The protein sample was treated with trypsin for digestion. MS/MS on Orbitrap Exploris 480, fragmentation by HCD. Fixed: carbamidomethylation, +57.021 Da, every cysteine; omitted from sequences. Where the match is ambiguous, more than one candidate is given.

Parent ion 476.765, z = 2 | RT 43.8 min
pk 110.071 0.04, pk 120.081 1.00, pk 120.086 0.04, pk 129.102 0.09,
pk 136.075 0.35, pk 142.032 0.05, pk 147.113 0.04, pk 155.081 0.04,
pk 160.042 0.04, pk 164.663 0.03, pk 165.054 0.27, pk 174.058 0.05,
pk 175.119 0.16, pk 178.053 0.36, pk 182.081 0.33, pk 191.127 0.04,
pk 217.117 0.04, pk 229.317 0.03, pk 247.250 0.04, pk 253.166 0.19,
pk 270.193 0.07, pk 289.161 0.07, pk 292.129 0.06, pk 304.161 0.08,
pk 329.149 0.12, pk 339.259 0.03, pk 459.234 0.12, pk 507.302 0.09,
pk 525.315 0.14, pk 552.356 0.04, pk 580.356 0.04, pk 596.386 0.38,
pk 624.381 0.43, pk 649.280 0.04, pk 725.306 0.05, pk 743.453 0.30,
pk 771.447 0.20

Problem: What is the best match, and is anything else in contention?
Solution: LRPGTVFY
How sure: 95%
Alternative assignments: -

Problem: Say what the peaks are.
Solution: 120.081 F immonium | 136.075 Y immonium | 155.081 int PG | 182.081 y1 | 253.166 b2-NH3 | 270.193 b2 | 329.149 y2 | 507.302 b5-H2O | 525.315 b5 | 596.386 a6 | 624.381 b6 | 743.453 a7 | 771.447 b7